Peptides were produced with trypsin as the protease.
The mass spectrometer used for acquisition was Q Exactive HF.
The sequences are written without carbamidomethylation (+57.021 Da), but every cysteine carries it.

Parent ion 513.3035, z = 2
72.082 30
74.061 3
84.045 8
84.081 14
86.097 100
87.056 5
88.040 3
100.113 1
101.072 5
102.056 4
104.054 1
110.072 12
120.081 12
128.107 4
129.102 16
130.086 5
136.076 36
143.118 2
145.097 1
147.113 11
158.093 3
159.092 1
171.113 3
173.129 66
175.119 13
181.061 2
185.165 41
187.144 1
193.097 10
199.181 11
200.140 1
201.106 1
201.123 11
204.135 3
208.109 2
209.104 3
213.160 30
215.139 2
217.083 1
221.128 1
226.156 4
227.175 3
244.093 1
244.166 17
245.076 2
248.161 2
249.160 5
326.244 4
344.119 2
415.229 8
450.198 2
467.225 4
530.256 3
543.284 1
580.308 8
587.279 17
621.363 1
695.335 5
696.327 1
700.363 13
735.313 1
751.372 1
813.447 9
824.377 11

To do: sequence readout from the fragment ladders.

The precursor at m/z 513.3035 with charge 2+ has a neutral mass of 1024.592 Da.

Stepping through the y ions from the C-terminus, beginning from water plus a proton (19.018):
y1 147.113: +128.095 = K
y2 244.166: +97.053 = P
y4 415.229: +171.063 = a gap that could be G + N
y5 530.256: +115.027 = D
y6 587.279: +57.023 = G
y7 700.363: +113.084 = L/I
y8 813.447: +113.084 = L/I
Gap from the last y ion to MH+: 212.15 = a gap that could be L/I + V

b ladder as read from the N-terminus, with a proton (1.007) as the base:
b2 213.160: +212.153 = a gap that could be L/I + V
b3 326.244: +113.084 = L/I

These steps get as far as <212.153>LLGD<171.063>PK, leaving the gaps open. Leu and Ile weigh the same, so both are written L.

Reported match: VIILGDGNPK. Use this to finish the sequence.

- VI: calculated 212.152, observed 212.153
- GN: calculated 171.064, observed 171.063
Its calculated mass is 1024.592 Da, and the precursor gives 1024.592.

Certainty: very high, 99%
Peaks accounted for: 72.08 imm. V, 84.08 imm. K-NH3, 86.10 imm. L/I, 87.06 imm. N, 88.04 imm. D, 129.10 y(1)-H2O, 130.09 y(1)-NH3, 143.12 internal-LG-CO, 147.11 y(1), 171.11 internal-LG, 185.17 a(2), 199.18 internal-II-CO, 213.16 b(2), 226.16 y(2)-H2O, 227.18 internal-II, 244.17 y(2), 326.24 b(3), 344.12 internal-GDGN, 415.23 y(4), 530.26 y(5), 587.28 y(6), 700.36 y(7), 813.45 y(8)
Probably mixed in: SIEDIYER (2+, m/z 512.75): 175.12 y(1), 201.12 b(2), 467.23 y(3), 580.31 y(4), 695.34 y(5), 824.38 y(6)